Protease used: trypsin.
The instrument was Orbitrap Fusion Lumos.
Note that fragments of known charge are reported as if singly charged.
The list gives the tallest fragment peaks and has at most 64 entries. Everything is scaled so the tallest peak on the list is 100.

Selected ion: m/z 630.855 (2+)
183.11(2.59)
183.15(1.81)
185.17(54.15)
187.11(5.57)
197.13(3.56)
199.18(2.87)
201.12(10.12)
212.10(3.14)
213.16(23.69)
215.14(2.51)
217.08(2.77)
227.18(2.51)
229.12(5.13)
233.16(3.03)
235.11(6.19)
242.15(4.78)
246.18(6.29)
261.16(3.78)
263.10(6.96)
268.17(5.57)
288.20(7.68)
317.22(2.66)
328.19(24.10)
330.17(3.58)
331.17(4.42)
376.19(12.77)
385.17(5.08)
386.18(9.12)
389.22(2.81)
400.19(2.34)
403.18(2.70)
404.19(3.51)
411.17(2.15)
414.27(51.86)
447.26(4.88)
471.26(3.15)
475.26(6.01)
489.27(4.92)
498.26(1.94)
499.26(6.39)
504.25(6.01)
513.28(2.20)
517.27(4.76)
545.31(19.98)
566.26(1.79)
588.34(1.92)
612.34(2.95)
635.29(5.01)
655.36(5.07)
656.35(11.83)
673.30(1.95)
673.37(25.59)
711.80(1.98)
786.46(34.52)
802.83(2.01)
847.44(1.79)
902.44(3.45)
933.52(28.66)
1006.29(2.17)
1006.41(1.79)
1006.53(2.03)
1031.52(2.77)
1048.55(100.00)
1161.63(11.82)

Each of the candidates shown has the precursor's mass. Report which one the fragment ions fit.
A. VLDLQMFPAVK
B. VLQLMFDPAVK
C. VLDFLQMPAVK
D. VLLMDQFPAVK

Option C: VLDFLQMPAVK. b and y ions matched in the spectrum: 9 for A, 7 for B, 14 for C and 7 for D.

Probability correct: 99%
Peak annotations: y2 at 246.18 | y3 at 317.22 | y4 at 414.27 | y5 at 545.31 | y6 at 673.37 | y7 at 786.46 | y8 at 933.52 | y9 at 1048.55 | y10 at 1161.63 | b2 at 213.16 | b3 at 328.19 | b4 at 475.26 | b5 at 588.34 | b7 at 847.44 | y6-NH3 at 656.35 | y9-NH3 at 1031.52 | a2 at 185.17 | a4 at 447.26 | int LD-CO at 201.12 | int LD at 229.12 | int FL-CO at 233.16 | int DF-CO at 235.11 | int LQ at 242.15 | int FL at 261.16 | int DF at 263.10 | int PAV at 268.17 | int LDF at 376.19 | int FLQ at 389.22 | int LDFL at 489.27 | int DFLQ at 504.25